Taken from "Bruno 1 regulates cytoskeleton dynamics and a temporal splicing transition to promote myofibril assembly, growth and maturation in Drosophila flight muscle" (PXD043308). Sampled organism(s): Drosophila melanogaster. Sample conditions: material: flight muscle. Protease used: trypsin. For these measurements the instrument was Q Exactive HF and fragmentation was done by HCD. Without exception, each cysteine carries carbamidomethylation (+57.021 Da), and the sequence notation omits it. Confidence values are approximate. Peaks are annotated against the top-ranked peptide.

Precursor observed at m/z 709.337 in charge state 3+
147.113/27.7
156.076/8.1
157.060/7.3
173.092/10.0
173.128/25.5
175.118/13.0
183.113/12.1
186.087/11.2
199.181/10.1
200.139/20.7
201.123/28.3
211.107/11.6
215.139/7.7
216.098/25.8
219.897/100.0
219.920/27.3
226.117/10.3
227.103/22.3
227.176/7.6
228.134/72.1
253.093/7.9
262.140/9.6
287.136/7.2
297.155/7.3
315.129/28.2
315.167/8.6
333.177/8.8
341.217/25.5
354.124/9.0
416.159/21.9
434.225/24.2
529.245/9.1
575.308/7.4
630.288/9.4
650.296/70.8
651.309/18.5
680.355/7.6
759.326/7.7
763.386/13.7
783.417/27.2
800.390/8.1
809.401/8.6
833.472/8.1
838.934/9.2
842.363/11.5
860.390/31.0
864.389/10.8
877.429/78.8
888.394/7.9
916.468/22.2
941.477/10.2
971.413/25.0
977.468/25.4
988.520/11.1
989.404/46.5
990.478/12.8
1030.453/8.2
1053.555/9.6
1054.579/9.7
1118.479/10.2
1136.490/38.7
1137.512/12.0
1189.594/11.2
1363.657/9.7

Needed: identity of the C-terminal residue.
Lysine, written K.

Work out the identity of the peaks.
147.113 y1+
262.140 y2+
333.177 y3+
434.225 y4+
650.296 y6+
763.386 y7+
877.429 y8+
416.159 b3+
529.245 b4+
630.288 b5+
759.326 b6+
860.390 b7+
1136.490 b9+
315.167 y3-H2O+
842.363 b7-H2O+
971.413 b8-H2O+
1118.479 b9-H2O+
341.217 int. INI

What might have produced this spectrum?
YDHLTETEFINISETADK
Certainty: 0.99

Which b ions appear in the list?
b3, b4, b5, b6, b7 and b9.

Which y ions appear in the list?
y1, y2, y3, y4, y6, y7 and y8.

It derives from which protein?
Hsc70Cb, isoform G (Hsp110, M9MSL3), residues 720 to 737.